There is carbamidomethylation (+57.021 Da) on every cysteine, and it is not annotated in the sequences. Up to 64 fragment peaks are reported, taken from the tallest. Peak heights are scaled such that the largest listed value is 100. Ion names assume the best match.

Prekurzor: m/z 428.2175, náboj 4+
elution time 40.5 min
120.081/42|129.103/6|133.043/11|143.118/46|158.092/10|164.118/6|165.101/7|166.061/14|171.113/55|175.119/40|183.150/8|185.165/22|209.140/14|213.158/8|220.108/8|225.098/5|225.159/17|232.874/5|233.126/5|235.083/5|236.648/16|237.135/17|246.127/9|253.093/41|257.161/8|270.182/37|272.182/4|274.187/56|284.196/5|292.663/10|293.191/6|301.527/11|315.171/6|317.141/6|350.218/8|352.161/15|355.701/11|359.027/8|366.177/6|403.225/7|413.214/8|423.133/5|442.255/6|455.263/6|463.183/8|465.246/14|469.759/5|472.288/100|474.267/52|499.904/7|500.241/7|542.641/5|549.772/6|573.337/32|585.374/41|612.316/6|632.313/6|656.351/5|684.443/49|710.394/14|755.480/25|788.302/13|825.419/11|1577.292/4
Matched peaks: 175.119: y1 +R | 274.187: y2 +V | 403.225: y3 +E | 474.267: y4 +A | 573.337: y5 +V | 710.394: y6 +H | 355.701: y6++ | 825.419: y7 +D | 413.214: y7++ | 469.759: y8++ +L | 549.772: y9++ +C | 499.904: y12+++ +HDF | 213.158: b2 +LV | 350.218: b3 +H | 465.246: b4 +D | 233.126: b4++ | 612.316: b5 +F | 158.092: y1-NH3 | 257.161: y2-NH3 | 185.165: a2 | 352.161: int VHD | 366.177: int LDH | 423.133: int DFC | 120.081: immonium F | 133.043: immonium C(cam) | 500.241: y12+++ isotope
Sequence: LVHDFCLDHVAEVR
Assignment confidence: firm
Modified residues: only the fixed ones
Theoretical neutral mass: 1708.8355 Da
Precursor error: +3.1 ppm
Matched intensity: 40%
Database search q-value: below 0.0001
Precursor neutral mass: 1708.841 Da
Order taken from the database: L1-V2
Probably co-isolated: VAVLPLSR/2 at m/z 427.78, with 171.113: b2 | 270.182: b3 | 472.288: y4 | 585.374: y5 | 684.443: y6 | 755.480: y7

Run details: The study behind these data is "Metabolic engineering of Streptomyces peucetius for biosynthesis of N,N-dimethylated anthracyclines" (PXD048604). Sample source (organism): Streptomyces peucetius subsp. caesius. The peptides result from digestion with trypsin. MS2 spectra: HCD, acquired on Q Exactive HF.